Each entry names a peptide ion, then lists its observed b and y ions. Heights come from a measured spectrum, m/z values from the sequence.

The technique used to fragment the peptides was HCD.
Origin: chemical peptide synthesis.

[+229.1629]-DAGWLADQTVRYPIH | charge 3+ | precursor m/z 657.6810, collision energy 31
156.0768=100 = y1
269.1608=2 = y2
343.1927=1 = y5(2+)
345.1971=3 = b1
366.2136=6 = y3
416.2343=3 = b2
473.2557=8 = b3
507.2800=5 = y8(2+)
529.2769=3 = y4
564.7935=2 = y9(2+)
600.3120=3 = y10(2+)
656.8541=1 = y11(2+)
659.3350=28 = b4
685.3780=4 = y5
721.8831=15 = b11(2+)
772.4191=11 = b5
784.4464=5 = y6
803.4148=14 = b12(2+)
843.4562=5 = b6
851.9412=15 = b13(2+)
885.4941=7 = y7
908.4832=39 = b14(2+)
958.4832=10 = b7
1013.5527=4 = y8
1128.5796=4 = y9
1199.6167=3 = y10

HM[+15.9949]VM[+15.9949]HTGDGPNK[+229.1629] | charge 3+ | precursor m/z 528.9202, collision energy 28
285.1016=21 = b2
294.1894=60 = y3(2+)
322.7001=33 = y4(2+)
334.6358=30 = b5(2+)
376.2757=28 = y1
380.2136=8 = y5(2+)
385.1596=46 = b6(2+)
413.6704=18 = b7(2+)
459.2481=46 = y7(2+)
471.1838=85 = b8(2+)
490.3187=25 = y2
499.6946=56 = b9(2+)
527.7776=16 = y8(2+)
531.2054=11 = b4
548.2209=9 = b10(2+)
587.3714=45 = y3
601.2953=9 = y9(2+)
644.3929=100 = y4
650.8295=35 = y10(2+)
668.2643=20 = b5
724.3472=51 = y11(2+)
759.4199=22 = y5
816.4413=46 = y6
917.4890=10 = y7

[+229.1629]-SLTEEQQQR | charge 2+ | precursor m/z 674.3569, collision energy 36
175.1190=70 = y1
303.1775=8 = y2
317.2022=58 = b1
430.2863=37 = b2
431.2361=6 = y3
531.3340=36 = b3
559.2947=62 = y4
660.3766=100 = b4
688.3373=48 = y5
789.4192=89 = b5
817.3799=27 = y6
917.4777=70 = b6
918.4276=44 = y7
1031.5116=40 = y8
1045.5364=40 = b7

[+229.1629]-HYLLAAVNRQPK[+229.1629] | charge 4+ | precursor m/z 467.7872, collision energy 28
265.6499=11 = b2(2+)
322.1919=21 = b3(2+)
367.2291=20 = b1
376.2757=2 = y1
378.7339=13 = b4(2+)
414.2525=6 = b5(2+)
436.2692=9 = y5(2+)
449.7710=2 = b6(2+)
473.3285=4 = y2
485.8034=20 = y6(2+)
521.3220=49 = y7(2+)
530.2924=33 = b2
556.8405=100 = y8(2+)
601.3871=1 = y3
613.3826=66 = y9(2+)
643.3765=25 = b3
669.9246=6 = y10(2+)
756.4606=3 = b4

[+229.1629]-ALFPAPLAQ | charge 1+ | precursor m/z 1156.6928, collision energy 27
301.2073=9 = b1
414.2914=30 = b2
428.2504=33 = y4
561.3598=100 = b3
596.3402=42 = y6
658.4125=6 = b4
729.4497=80 = b5
743.4086=17 = y7
856.4927=4 = y8
939.5865=20 = b7
1010.6236=36 = b8

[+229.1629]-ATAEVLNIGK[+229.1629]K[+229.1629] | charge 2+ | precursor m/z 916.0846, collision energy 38
301.2073=57 = b1
376.2757=55 = y1
402.2550=36 = b2
473.2921=31 = b3
509.3447=7 = y5(2+)
565.8867=5 = y6(2+)
602.3347=100 = b4
615.4209=11 = y7(2+)
701.4031=62 = b5
715.4608=7 = y9(2+)
728.4504=22 = b10(2+)
733.5336=18 = y2
765.9846=11 = y10(2+)
790.5551=85 = y3
814.4872=47 = b6
903.6392=29 = y4
928.5301=48 = b7
1017.6821=42 = y5
1041.6141=18 = b8
1130.7661=47 = y6
1229.8346=17 = y7
1358.8772=9 = y8
1429.9143=14 = y9
1455.8936=6 = b10
1530.9619=9 = y10

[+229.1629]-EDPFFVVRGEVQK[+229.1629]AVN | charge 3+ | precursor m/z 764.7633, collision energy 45
133.0608=1 = y1
359.2128=27 = b1
474.2397=100 = b2
571.2925=13 = b3
660.4242=3 = y4
703.3693=3 = b10(2+)
718.3609=24 = b4
788.4828=3 = y5
865.4293=20 = b5
887.5512=2 = y6
910.0250=5 = y14(2+)
964.4977=7 = b6
1063.5662=2 = b7
1073.6152=2 = y8
1080.6145=2 = b15(2+)

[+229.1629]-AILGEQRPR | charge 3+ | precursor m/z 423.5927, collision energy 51
136.5895=1 = y2(2+)
175.1190=34 = y1
272.1717=33 = y2
278.6693=2 = y4(2+)
301.2073=100 = b1
414.2914=39 = b2
527.3754=7 = b3
556.3314=2 = y4
584.3969=4 = b4
742.3954=1 = y6

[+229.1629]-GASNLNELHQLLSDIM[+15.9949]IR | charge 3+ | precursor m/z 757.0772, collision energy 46
175.1190=30 = y1
287.1917=9 = b1
288.2030=10 = y2
358.2288=18 = b2
445.2608=21 = b3
548.3225=3 = y4
559.3038=100 = b4
583.3118=5 = b9(2+)
647.3411=7 = b10(2+)
672.3878=42 = b5
703.8831=1 = b11(2+)
750.3815=2 = y6
786.4307=50 = b6
863.4655=1 = y7
915.4733=55 = b7
1028.5574=18 = b8

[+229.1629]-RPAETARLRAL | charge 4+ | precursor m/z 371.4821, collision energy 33
132.1019=21 = y1
193.6393=84 = b1(2+)
203.1390=13 = y2
236.6657=2 = y4(2+)
277.6842=24 = b3(2+)
337.8681=58 = b7(3+)
342.2055=83 = b4(2+)
350.2348=16 = y6(2+)
359.2401=52 = y3
366.5524=30 = y10(3+)
375.5628=11 = b8(3+)
386.2713=9 = b1
392.7294=68 = b5(2+)
400.7587=75 = y7(2+)
427.5965=9 = b9(3+)
428.2479=59 = b6(2+)
451.2755=7 = b10(3+)
465.2800=100 = y8(2+)
472.3242=58 = y4
500.7986=73 = y9(2+)
506.2985=3 = b7(2+)
549.3250=82 = y10(2+)
562.8405=10 = b8(2+)